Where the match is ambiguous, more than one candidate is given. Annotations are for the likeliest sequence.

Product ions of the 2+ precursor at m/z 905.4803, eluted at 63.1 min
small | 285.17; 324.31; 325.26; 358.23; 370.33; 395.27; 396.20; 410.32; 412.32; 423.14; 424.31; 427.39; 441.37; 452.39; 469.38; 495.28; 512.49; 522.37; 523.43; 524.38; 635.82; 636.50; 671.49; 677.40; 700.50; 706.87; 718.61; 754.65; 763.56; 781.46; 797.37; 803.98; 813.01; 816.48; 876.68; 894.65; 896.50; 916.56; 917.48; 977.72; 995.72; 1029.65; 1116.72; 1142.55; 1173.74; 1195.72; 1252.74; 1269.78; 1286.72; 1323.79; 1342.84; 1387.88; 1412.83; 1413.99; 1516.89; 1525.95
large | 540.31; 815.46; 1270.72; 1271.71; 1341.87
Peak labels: y11 at 1270.72 | y12 at 1341.87 | y11 iso1 at 1271.71 | y6 at 815.46 | b6 at 540.31 | y13 at 1412.83 | b6-17 at 523.43 | y11-18 at 1252.74 | b11 at 995.72 | y7 at 916.56 | y9 at 1116.72 | y10 at 1173.74 | y12 iso1 at 1342.84 | y15^2 at 813.01 | b11-18 at 977.72 | b5 at 469.38 | y8 at 1029.65 | y14 at 1525.95 | b10-18 at 876.68 | precursor-18^2 at 896.50 | b13-17 at 1269.78 | b14 at 1387.88 | y12^2 at 671.49 | b15 at 1516.89 | y4 at 524.38 | b10 at 894.65 | y6 iso1 at 816.48 | b13 at 1286.72 | a6 at 512.49 | b6-18 at 522.37 | b5-17 at 452.39 | y7 iso1 at 917.48 | y13 iso1 at 1413.99
Peptide: GQVLAAPGSITPH[+57.0215]TEFK (probable, 90%)
Chemical formula: C81H128N22O25
Calculated mass: 1808.9421 Da
Cleavages seen: 13 of 16
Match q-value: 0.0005
From protein: Elongation factor Tu (tuf, A6QEK0)
Taxon: Staphylococcus aureus
Precursor neutral mass: 1808.946 Da
Stretches of unproven order: G1-Q2, P12-H13, F16-K17

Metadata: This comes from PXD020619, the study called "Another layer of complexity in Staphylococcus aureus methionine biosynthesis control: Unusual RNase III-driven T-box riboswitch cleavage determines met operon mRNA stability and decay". The sample derives from Staphylococcus aureus subsp. aureus str. Newman. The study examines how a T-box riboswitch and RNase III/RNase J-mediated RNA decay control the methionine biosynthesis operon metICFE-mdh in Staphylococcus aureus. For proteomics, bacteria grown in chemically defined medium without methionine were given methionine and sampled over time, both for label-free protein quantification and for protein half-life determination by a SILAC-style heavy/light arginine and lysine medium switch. Recorded for this sample: strain: Newman; material: cells; medium: chemically defined medium without methionine; treatment: methionine addition after methionine deprivation; dose: 10 mM methionine; time: 240 min after methionine addition; method: Orbitrap Elite, label-free. The protease used was trypsin. Fragmentation mode: CID. Fragment masses are of low resolution, good to about 0.5 m/z.